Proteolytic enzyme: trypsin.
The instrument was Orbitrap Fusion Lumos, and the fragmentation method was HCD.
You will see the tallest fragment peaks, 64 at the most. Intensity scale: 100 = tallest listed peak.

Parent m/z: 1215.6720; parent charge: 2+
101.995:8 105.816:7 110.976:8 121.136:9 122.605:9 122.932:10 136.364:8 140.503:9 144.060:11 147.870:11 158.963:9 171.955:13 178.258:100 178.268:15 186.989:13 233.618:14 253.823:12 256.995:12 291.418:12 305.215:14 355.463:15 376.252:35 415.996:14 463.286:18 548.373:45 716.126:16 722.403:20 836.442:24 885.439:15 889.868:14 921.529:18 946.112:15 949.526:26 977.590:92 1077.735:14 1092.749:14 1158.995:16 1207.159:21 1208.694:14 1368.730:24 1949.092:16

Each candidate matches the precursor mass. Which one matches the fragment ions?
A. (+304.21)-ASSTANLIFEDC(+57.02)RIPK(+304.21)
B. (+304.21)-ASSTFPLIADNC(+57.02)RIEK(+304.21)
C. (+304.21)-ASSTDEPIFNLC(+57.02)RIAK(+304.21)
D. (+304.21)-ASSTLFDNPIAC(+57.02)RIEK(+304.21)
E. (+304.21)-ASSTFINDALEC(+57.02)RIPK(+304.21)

Result: A, (+304.21)-ASSTANLIFEDC(+57.02)RIPK(+304.21).

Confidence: 99%
Assignments: 977.59 (y5+), 548.37 (y2+), 376.25 (b1+), 949.53 (b7+), 1368.73 (y8+), 836.44 (b6+), 1207.16 (prec-NH3++), 722.40 (b5+), 463.29 (b2+), 921.53 (a7+), 885.44 (b13++), 305.22 (cleaved tag)